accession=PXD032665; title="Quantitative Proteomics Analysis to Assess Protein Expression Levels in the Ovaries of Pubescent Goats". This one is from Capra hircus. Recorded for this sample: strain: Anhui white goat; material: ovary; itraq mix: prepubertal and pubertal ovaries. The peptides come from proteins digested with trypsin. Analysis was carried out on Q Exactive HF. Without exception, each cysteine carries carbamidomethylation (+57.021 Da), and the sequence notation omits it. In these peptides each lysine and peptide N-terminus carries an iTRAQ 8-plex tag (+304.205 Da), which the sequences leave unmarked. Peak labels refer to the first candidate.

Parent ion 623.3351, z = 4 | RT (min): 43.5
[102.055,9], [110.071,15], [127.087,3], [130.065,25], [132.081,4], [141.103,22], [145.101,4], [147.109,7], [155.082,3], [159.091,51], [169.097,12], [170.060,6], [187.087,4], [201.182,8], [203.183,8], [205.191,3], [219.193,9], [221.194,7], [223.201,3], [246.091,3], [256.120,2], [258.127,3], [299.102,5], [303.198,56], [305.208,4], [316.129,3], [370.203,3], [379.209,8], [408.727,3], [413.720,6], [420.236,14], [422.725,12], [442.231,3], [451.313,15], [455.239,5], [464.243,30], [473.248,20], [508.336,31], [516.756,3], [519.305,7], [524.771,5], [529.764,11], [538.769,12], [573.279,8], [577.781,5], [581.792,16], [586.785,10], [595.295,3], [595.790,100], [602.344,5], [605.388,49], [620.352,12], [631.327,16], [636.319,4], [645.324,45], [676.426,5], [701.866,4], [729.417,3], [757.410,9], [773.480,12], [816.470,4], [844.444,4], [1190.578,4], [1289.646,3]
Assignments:
y1	451.31
y2	508.34
y3	605.39
y3(2+)	303.20
y4	676.43
y5	773.48
b1	420.24
b2	519.31
b3	620.35
b4	757.41
b4(2+)	379.21
b5	844.44
b5(2+)	422.73
b6(2+)	473.25
b7(2+)	538.77
b8	1190.58
b8(2+)	595.79
b9	1289.65
b9(2+)	645.32
b10(2+)	701.87
b3-18	602.34
b4-18(2+)	370.20
b5-18(2+)	413.72
b6-18(2+)	464.24
b7-18(2+)	529.76
b8-18(2+)	586.79
b9-18(2+)	636.32
a4	729.42
PG-28 internal	127.09
PA-28 internal	141.10
PG internal	155.08
PA internal	169.10
MN internal	246.09
WE internal	316.13
immonium E	102.06
immonium H	110.07
immonium W	159.09
Candidates:
- DVTHSTMNVLWEPAPGK (confidence 99%)
PTMs: only the fixed ones
Calculated mass: 2489.3198 Da
Matched intensity: 78%
Backbone bonds with an ion: 15 of 16
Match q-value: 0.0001
Order taken from the database: W11-E12